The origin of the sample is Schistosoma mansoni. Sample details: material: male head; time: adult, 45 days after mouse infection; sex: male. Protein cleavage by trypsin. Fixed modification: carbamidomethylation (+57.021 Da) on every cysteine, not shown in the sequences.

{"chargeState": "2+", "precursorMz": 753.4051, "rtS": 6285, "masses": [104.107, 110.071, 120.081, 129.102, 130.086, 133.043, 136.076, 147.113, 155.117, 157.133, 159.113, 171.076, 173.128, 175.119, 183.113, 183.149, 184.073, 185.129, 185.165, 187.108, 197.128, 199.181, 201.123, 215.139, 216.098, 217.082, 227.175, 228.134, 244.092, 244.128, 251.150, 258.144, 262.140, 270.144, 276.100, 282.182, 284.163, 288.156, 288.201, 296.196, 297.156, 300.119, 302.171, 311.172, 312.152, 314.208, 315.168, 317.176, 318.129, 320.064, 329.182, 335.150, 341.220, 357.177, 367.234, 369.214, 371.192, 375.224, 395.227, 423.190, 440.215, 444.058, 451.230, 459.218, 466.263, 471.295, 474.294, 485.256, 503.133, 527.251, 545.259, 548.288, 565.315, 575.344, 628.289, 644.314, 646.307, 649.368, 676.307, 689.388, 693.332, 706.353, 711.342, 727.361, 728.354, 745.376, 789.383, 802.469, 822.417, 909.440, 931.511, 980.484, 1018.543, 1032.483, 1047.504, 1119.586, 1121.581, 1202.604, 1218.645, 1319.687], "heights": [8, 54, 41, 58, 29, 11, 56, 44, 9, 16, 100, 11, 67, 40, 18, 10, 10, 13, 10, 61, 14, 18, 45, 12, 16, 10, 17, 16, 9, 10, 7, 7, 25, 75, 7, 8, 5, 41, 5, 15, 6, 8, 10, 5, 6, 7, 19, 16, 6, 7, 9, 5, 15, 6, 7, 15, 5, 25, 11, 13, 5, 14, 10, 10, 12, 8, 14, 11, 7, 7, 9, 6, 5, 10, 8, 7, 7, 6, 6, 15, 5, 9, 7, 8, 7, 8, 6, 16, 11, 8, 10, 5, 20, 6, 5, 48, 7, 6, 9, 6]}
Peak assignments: 129.102: y1-H2O | 130.086: y1-NH3 | 147.113: y1 | 159.113: a2 | 187.108: b2 | 244.128: y2-H2O | 262.140: y2 | 270.144: b3-H2O | 284.163: internal TVT-H2O | 288.156: b3 | 296.196: internal TVI-H2O | 297.156: internal NTV-H2O | 300.119: internal TSE-H2O | 302.171: internal TVT | 311.172: internal LNT-H2O | 314.208: internal TVI | 315.168: internal NTV | 318.129: internal TSE | 329.182: internal LNT | 357.177: internal ELN | 369.214: b4-H2O | 375.224: y3 | 466.263: y8²⁺ | 474.294: y4 | 575.344: y5 | 689.388: y6 | 802.469: y7 | 931.511: y8 | 1018.543: y9 | 1119.586: y10 | 1218.645: y11
Assignment: SVTVTSELNTVIDK
Confidence: 99%
Modifications: none
Elemental formula: C64H112N16O25
Monoisotopic mass: 1504.7985 Da
Precursor error: -1.9 ppm
Intensity explained: 45%
Bonds covered: 12 of 13
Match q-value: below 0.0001